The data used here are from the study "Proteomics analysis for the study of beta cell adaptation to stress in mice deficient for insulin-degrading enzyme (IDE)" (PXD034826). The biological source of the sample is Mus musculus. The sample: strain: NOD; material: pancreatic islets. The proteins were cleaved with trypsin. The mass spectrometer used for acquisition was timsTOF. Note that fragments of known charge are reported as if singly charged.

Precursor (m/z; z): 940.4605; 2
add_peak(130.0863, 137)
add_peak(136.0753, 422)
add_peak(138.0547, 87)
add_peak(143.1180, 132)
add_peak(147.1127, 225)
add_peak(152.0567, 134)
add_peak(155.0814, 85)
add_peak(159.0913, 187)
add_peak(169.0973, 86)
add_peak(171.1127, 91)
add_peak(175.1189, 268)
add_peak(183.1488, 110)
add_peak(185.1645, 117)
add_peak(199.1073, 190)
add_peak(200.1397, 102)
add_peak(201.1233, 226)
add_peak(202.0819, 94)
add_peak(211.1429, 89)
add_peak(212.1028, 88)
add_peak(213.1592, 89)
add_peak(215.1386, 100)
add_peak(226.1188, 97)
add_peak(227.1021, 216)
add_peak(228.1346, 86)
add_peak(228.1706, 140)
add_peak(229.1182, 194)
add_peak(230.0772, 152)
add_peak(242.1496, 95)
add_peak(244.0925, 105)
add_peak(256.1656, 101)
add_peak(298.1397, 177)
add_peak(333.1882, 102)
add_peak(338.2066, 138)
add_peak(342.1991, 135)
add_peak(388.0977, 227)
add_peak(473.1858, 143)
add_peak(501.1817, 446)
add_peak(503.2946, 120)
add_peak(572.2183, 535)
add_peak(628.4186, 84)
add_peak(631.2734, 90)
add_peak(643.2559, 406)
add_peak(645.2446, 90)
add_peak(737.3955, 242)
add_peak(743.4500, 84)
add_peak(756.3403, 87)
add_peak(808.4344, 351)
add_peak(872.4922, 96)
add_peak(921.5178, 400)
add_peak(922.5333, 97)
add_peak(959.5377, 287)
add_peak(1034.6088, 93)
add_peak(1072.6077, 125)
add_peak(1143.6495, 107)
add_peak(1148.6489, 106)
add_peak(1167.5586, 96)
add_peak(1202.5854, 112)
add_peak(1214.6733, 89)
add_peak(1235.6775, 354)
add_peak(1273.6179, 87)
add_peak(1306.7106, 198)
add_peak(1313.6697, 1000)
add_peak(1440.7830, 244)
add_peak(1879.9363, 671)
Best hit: (cam)-GDTDQASNILASFGLSAR
Confidence: 60%
Next best: GD(cam)TDQASNILASFGLSAR (prob. 10%)
The site of the modification is ambiguous.
Labelled peaks under the best match:
- 175.12: y1
- 202.08: a2
- 230.08: b2
- 333.19: y3
- 503.29: y5
- 645.24: b6
- 737.40: y7
- 808.43: y8
- 921.52: y9
- 1034.61: y10
- 1148.65: y11
- 1235.68: y12
- 1306.71: y13